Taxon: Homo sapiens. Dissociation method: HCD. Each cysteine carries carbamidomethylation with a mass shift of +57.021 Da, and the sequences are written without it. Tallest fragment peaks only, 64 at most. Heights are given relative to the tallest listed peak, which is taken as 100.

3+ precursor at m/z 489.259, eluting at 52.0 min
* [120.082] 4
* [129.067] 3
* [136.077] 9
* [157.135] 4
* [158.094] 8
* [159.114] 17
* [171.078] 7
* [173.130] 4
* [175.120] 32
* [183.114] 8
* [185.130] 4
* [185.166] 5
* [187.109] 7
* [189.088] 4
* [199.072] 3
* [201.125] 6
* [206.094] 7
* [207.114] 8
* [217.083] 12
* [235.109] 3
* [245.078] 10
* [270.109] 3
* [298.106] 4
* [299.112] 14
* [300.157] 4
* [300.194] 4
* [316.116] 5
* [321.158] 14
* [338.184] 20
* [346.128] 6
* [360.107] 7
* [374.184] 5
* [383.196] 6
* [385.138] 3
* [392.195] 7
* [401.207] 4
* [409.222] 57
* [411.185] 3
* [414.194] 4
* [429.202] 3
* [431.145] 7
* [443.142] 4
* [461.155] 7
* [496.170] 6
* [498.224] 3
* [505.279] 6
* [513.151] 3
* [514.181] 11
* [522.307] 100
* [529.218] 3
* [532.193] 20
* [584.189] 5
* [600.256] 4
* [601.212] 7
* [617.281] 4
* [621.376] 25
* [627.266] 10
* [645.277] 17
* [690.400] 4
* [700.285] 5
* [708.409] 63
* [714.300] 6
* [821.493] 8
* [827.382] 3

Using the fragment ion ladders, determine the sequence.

For the precursor at m/z 489.259 in charge state 3+, the neutral mass is 1464.755 Da.

Reading the y ions from the C-terminus, with water plus a proton (19.018) as the start:
y1 175.120: +156.102 = R
y2 338.184: +163.064 = Y
y3 409.222: +71.038 = A
y4 522.307: +113.085 = L/I
y5 621.376: +99.069 = V
y6 708.409: +87.033 = S
y7 821.493: +113.084 = L/I
From the final y ion to the whole peptide (MH+): 644.27 = a stretch that the mass alone does not identify

In the b series, reading runs from the N-terminus and begins at a proton (1.007):
b2 217.083: +216.076 = a gap that fits D + T, or E + S (order open)
b3 346.128: +129.045 = E
b4 461.155: +115.027 = D
b5 532.193: +71.038 = A
b6 645.277: +113.084 = L/I

Partial sequence: [216.076 Da]EDALLSVLAYR. I and L are not distinguished.

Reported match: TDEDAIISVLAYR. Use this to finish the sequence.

TD accounts for the 216.076 gap (calc. 216.075).
Whole peptide: calculated 1464.746 Da, measured 1464.755.

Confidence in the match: 0.99
Fragment ions: 522.307 y4, 708.409 y6, 409.222 y3, 175.120 y1, 621.376 y5, 532.193 b5, 338.184 y2, 159.114 int(SV-CO), 645.277 b6, 321.158 y2-NH3, 217.083 b2, 514.181 b5-H2O, 245.078 int(DE), 627.266 b6-H2O, 136.077 imm Y, 821.493 y7, 158.094 y1-NH3, 183.114 int(IS-H2O), 207.114 int(AY-CO), 461.155 b4, 187.109 int(SV), 360.107 int(DED), 392.195 y3-NH3, 431.145 int(DEDA), 201.125 int(IS), 346.128 b3, 505.279 y4-NH3, 316.116 int(EDA), 298.106 int(EDA-H2O), 617.281 a6, 185.130 int(AI), 157.135 int(AI-CO), 189.088 a2, 300.157 int(DAI), 173.130 int(IS-CO), 690.400 y6-H2O, 443.142 b4-H2O, 300.194 int(ISV), 235.109 int(AY), 429.202 int(EDAI), 827.382 b8-H2O, 199.072 b2-H2O